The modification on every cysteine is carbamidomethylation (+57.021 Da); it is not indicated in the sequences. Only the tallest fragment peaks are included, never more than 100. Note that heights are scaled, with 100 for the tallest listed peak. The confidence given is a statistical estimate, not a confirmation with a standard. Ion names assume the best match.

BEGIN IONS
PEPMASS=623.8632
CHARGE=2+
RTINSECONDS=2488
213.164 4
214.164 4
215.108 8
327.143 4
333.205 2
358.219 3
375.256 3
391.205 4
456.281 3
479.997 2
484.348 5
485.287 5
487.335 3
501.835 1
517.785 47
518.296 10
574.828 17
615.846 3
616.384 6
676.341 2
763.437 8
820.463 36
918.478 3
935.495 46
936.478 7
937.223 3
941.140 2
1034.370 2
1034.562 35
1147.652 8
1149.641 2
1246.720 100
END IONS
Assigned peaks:
ion	m/z
b2	213.164
y4	487.335
y9(2+)	517.785
y5	616.384
y6	763.437
y7	820.463
y8-17	918.478
y8	935.495
y9	1034.562
y10	1147.652
prec	1246.720
Suggested sequence: VLVDGFEIAKR - high
Elemental formula: C57H95N15O16; Monoisotopic mass: 1245.7081 Da; Precursor mass error: +3.0 ppm; Share of listed intensity explained: 76%; Bonds covered: 7 of 10; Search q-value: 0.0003; Measured neutral mass: 1245.712 Da

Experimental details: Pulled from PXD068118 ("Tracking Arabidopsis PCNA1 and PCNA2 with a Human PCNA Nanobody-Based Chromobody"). Taxonomy: Arabidopsis thaliana. Experimental condition: material: flower buds; genotype: pPCNA1-PCNA1-TagRFP expressing; treatment: pull-down with RFP-Trap; extract: formaldehyde cross-linked RFP-Trap immunoprecipitate. The sample was digested using trypsin. These spectra were measured on timsTOF Pro 2.